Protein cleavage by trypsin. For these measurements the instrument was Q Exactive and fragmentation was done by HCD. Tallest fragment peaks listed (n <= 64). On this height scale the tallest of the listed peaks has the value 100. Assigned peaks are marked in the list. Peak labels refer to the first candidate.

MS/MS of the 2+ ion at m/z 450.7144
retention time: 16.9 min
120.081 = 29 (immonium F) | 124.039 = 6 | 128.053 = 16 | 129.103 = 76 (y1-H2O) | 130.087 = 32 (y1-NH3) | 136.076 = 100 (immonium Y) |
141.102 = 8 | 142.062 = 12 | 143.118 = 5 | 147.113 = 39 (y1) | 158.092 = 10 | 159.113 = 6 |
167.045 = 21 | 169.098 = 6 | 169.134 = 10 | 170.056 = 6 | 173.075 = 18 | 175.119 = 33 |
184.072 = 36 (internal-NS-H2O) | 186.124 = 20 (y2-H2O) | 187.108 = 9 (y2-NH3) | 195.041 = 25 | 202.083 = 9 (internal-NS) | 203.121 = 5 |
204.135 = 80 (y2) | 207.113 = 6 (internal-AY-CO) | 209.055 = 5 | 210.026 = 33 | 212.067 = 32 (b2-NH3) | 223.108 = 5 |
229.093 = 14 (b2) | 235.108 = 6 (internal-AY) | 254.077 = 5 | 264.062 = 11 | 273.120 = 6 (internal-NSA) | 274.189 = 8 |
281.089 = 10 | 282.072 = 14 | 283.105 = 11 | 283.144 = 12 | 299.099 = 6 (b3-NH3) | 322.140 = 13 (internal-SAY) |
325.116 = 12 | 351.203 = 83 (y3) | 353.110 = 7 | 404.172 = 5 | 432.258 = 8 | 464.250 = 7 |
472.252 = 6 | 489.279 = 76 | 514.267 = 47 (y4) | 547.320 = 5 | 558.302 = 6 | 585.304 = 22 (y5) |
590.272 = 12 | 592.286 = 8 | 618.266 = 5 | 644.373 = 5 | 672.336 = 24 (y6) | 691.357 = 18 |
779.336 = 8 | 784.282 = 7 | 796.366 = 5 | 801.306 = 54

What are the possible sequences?
1. NNSAYFGK [99%]

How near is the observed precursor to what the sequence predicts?
Error +0.6 ppm vs. calculated m/z 450.7141.

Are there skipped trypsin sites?
Missed cleavages: none.

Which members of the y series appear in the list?
y1, y2, y3, y4, y5 and y6.